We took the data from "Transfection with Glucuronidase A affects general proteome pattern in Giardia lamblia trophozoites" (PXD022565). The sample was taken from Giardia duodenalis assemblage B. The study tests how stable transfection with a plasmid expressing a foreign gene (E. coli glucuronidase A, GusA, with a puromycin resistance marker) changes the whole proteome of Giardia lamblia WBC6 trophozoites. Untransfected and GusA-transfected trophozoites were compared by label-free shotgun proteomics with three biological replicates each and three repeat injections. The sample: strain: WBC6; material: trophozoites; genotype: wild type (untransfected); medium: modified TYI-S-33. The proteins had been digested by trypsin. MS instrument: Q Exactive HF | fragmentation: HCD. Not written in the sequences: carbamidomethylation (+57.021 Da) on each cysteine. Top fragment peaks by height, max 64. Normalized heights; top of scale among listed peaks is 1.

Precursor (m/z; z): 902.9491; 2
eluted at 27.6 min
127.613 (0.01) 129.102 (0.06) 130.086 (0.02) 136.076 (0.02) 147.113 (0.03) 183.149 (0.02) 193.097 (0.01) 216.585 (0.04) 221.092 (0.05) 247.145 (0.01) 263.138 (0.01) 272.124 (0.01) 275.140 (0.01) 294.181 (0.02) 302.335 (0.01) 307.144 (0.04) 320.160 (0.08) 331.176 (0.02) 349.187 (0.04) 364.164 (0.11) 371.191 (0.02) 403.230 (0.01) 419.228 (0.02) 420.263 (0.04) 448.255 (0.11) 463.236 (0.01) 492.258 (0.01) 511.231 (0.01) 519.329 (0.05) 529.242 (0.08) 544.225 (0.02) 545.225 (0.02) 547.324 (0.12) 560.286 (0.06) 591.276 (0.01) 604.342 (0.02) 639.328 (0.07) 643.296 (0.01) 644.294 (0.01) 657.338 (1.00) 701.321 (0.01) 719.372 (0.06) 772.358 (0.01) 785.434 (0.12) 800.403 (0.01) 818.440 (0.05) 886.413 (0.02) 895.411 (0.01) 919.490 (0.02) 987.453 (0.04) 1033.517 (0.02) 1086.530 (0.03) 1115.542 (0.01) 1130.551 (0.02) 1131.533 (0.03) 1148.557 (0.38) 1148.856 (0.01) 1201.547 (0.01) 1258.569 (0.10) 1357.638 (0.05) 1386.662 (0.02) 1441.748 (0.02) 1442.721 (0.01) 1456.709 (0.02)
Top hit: KGYVVGDVTNDPPVGCK (prob. 99%)
Elemental formula: C78H125N21O26S
Calculated mass: 1803.8825 Da
Intensity explained: 82%
Bonds covered: 14 of 16
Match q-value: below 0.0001
Matched peaks: 657.338 -> y6, 1148.557 -> b11, 547.324 -> b5, 364.164 -> y3, 448.255 -> b4, 1258.569 -> y12, 320.160 -> internal GYV, 719.372 -> b7, 560.286 -> y5, 129.102 -> y1-H2O, 519.329 -> a5, 1357.638 -> y13, 221.092 -> internal GY, 818.440 -> b8, 420.263 -> a4, 307.144 -> y2, 349.187 -> b3, 987.453 -> y9, 1086.530 -> y10, 147.113 -> y1, 1131.533 -> b11-NH3, 1130.551 -> b11-H2O, 919.490 -> b9, 294.181 -> internal PPV, 1456.709 -> y14, 419.228 -> internal GYVV, 130.086 -> y1-NH3, 604.342 -> b6, 886.413 -> y8, 331.176 -> b3-H2O, 371.191 -> internal VVGD, 136.076 -> Imm-Y, 463.236 -> y4, 1201.547 -> y11, 511.231 -> internal PPVGC, 263.138 -> internal YV, 772.358 -> y7, 272.124 -> internal VGD, 193.097 -> internal GY-CO